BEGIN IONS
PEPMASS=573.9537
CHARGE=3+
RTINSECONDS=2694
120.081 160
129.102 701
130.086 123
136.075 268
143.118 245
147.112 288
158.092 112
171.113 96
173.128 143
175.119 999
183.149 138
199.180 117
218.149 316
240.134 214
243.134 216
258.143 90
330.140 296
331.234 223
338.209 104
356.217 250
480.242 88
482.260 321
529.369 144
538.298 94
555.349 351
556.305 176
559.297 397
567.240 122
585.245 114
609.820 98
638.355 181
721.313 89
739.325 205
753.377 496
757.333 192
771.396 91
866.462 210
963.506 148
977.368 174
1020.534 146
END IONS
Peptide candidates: {"EKEDTPGPLDSFKEK": "99%"}
Chemical formula: C75H118N18O28
Calculated monoisotopic mass: 1718.8363 Da
Error: +1.7 ppm
Backbone bonds with an ion: 9 of 14
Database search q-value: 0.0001
Precursor neutral mass: 1718.839 Da
Residues the ladder does not order: E1-K2, E3-D4, S11-E14
Ions assigned:
- F immonium, 120.081
- y1-H2O+, 129.102
- y1-NH3+, 130.086
- y1+, 147.112
- b2-H2O+, 240.134
- b2+, 258.143
- int PGPLD, 480.242
- y8++, 482.260
- y10++, 559.297
- b5-H2O+, 585.245
- y11++, 609.820
- y5+, 638.355
- b7-H2O+, 739.325
- y6+, 753.377
- b7+, 757.333
- y7+, 866.462
- y8+, 963.506
- y9+, 1020.534

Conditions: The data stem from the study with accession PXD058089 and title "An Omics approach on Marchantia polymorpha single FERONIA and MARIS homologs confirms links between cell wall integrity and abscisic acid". The origin of the sample is Marchantia polymorpha. Conditions of this sample: run type: fraction series; material: thallus with rhizoids; pooled conditions: Tak-1, Tak-2, Mpfer-1, Mpmri-1; extract: strong cation exchange fractionation; fraction: SCX fraction 7. Digestion protease: trypsin. Fragmentation: HCD; instrument: Q Exactive Plus.